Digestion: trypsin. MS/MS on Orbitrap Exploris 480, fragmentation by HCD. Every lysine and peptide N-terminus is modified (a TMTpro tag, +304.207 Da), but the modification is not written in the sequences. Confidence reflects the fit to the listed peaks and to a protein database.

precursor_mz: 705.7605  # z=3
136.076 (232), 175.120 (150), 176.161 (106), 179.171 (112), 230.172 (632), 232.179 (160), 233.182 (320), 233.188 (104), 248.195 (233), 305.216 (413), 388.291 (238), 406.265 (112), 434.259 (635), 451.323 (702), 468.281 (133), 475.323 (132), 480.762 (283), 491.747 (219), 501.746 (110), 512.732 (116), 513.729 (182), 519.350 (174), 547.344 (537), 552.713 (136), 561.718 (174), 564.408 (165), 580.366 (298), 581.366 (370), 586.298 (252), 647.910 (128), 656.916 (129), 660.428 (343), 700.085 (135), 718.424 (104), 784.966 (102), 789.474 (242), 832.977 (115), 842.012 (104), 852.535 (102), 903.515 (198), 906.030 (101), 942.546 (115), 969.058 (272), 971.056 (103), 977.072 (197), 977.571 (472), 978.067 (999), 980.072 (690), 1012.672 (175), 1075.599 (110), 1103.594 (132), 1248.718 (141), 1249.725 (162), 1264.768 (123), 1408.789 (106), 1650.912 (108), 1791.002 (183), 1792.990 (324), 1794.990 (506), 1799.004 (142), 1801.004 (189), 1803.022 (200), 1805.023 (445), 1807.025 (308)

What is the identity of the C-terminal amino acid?
It is lysine (K).

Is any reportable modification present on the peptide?
The answer is no.

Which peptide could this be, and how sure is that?
EIIENAEKEK
Conf.: confident, 99%

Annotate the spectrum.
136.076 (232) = ?, 175.120 (150) = ?, 176.161 (106) = ?, 179.171 (112) = ?, 230.172 (632) = ?, 232.179 (160) = ?, 233.182 (320) = ?, 233.188 (104) = ?, 248.195 (233) = ?, 305.216 (413) = whole tag, 388.291 (238) = ?, 406.265 (112) = a1, 434.259 (635) = b1, 451.323 (702) = y1, 468.281 (133) = ?, 475.323 (132) = ?, 480.762 (283) = ?, 491.747 (219) = ?, 501.746 (110) = ?, 512.732 (116) = ?, 513.729 (182) = ?, 519.350 (174) = a2, 547.344 (537) = b2, 552.713 (136) = ?, 561.718 (174) = ?, 564.408 (165) = ?, 580.366 (298) = y2, 581.366 (370) = ?, 586.298 (252) = ?, 647.910 (128) = ?, 656.916 (129) = ?, 660.428 (343) = b3, 700.085 (135) = prec-NH3^3, 718.424 (104) = ?, 784.966 (102) = y8^2, 789.474 (242) = b4, 832.977 (115) = b9^2, 842.012 (104) = ?, 852.535 (102) = ?, 903.515 (198) = b5, 906.030 (101) = ?, 942.546 (115) = ?, 969.058 (272) = ?, 971.056 (103) = ?, 977.072 (197) = ?, 977.571 (472) = ?, 978.067 (999) = ?, 980.072 (690) = ?, 1012.672 (175) = y3, 1075.599 (110) = a7, 1103.594 (132) = b7, 1248.718 (141) = ?, 1249.725 (162) = ?, 1264.768 (123) = ?, 1408.789 (106) = ?, 1650.912 (108) = ?, 1791.002 (183) = ?, 1792.990 (324) = ?, 1794.990 (506) = ?, 1799.004 (142) = ?, 1801.004 (189) = ?, 1803.022 (200) = ?, 1805.023 (445) = ?, 1807.025 (308) = ?

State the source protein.
Pannexin-2 (Panx2, Q6IMP4), residues 194 to 203.

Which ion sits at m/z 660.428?
m/z 660.428 is b3: the first 3 residues (EII), charge 1+.

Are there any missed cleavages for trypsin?
Cleavage did not occur after K8; the total is 1.